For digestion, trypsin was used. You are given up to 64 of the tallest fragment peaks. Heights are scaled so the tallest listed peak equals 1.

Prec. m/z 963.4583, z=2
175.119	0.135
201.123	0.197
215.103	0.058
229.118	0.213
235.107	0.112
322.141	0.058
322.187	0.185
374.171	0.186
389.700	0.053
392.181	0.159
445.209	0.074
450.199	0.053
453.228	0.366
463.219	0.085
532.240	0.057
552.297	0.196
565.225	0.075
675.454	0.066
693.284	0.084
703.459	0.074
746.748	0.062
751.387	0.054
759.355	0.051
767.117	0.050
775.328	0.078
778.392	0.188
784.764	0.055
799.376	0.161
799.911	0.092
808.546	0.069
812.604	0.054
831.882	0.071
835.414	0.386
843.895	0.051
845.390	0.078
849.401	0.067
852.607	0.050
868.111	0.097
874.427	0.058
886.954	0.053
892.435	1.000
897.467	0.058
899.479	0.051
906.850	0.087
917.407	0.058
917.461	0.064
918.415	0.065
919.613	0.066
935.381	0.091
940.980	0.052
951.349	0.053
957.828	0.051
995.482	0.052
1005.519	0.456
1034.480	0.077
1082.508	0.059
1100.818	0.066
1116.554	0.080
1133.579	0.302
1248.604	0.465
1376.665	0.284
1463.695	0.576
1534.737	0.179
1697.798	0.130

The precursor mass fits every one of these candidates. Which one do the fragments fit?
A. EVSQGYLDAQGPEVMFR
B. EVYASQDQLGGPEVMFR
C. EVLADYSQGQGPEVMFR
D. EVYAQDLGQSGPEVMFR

Option B, EVYASQDQLGGPEVMFR. Matched ions (b and y): 9 for A, 19 for B, 9 for C and 13 for D.

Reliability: 0.99
Marked peaks: [(175.119, "y1"), (201.123, "a2"), (229.118, "b2"), (235.107, "internal-YA"), (322.141, "internal-YAS"), (322.187, "y2"), (374.171, "b3-H2O"), (392.181, "b3"), (445.209, "b4-H2O"), (450.199, "internal-YASQ"), (453.228, "y3"), (463.219, "b4"), (532.240, "b5-H2O"), (552.297, "y4"), (759.355, "y14-NH3^2"), (775.328, "b7-H2O"), (778.392, "y6"), (835.414, "y7"), (849.401, "y15^2"), (874.427, "y8-H2O"), (892.435, "y8"), (1005.519, "y9"), (1034.480, "b9"), (1116.554, "y10-NH3"), (1133.579, "y10"), (1248.604, "y11"), (1376.665, "y12"), (1463.695, "y13"), (1534.737, "y14"), (1697.798, "y15")]